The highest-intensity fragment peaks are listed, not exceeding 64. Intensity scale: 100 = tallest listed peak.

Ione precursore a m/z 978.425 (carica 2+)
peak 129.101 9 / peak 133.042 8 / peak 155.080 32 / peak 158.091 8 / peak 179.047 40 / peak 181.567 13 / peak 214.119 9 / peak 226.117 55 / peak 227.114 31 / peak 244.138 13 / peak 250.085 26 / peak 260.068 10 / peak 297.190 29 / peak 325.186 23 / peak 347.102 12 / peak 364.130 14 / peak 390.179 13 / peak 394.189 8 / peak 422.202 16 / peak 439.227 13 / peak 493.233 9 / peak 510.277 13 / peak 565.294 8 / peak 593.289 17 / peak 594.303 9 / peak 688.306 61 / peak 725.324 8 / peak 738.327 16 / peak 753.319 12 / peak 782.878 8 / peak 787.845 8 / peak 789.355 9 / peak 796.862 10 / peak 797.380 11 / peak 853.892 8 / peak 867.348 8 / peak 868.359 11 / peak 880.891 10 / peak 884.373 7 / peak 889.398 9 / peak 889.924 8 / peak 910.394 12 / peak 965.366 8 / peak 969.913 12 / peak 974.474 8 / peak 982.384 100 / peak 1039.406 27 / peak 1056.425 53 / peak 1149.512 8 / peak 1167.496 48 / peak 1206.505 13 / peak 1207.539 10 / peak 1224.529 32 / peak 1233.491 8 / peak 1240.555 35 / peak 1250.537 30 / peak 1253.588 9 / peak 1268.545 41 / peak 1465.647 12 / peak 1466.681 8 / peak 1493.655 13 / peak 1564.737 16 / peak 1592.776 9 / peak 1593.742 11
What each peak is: 179.047 (y1), 250.085 (y2), 364.130 (y3), 688.306 (y7), 789.355 (y8), 974.474 (y10), 244.138 (b2), 593.289 (b4), 753.319 (b5), 867.348 (b6), 982.384 (b7), 1039.406 (b8), 1167.496 (b9), 1268.545 (b10), 1493.655 (b13), 796.862 (b14++), 853.892 (b15++), 889.398 (b16++), 347.102 (y3-NH3), 227.114 (b2-NH3), 390.179 (b3-NH3), 965.366 (b7-NH3), 1149.512 (b9-H2O), 1250.537 (b10-H2O), 738.327 (b13-H2O++), 880.891 (b16-NH3++), 1240.555 (a10), 969.913 (precursor-NH3++), 155.080 (int(PG)), 214.119 (int(VN)), 226.117 (int(PGA)), 325.186 (int(PGAV)), 439.227 (int(PGAVN)), 133.042 (immonium C(cam))
Suggested sequence: SRYWC(cam)NDGKTPGAVNAC(cam)
ID confidence: 0.99
Monoisotopic mass: 1954.8414 Da | Backbone bonds with an ion: 12 of 16 | From protein: Lysozyme C (LYZ, P61626) | Residues: 79-95 | Organism: Homo sapiens | Order not fixed by the main ion series: S1-R2, Y3-W4, P11-A13

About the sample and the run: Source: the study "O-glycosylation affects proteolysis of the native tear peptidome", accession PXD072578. The material is from Homo sapiens. Conditions of this sample: material: tear fluid; extract: endogenous peptides (10 kDa filtrate). Prep note: protease digestion skipped. Which instrument and fragmentation? Orbitrap Eclipse and HCD.